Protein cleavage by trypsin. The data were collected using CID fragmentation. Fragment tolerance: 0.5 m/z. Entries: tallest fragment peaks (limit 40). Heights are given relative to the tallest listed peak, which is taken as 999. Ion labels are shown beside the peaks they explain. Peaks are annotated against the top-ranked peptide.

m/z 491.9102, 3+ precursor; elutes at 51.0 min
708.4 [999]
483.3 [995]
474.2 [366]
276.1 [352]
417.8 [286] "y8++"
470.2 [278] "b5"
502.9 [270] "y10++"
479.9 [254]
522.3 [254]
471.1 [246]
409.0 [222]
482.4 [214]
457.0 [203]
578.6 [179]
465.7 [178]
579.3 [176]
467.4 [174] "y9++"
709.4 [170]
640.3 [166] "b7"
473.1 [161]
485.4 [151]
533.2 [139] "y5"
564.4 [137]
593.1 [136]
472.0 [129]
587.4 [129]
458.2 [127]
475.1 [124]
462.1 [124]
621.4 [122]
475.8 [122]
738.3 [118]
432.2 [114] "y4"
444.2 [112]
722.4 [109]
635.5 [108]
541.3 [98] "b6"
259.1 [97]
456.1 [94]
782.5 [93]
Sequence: ADIGIAVDDATDAAR (fairly high)
Error: -1.3 ppm | Explained intensity: 18% | Bond coverage: 5 of 14 | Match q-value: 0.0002 | Measured neutral mass: 1472.709 Da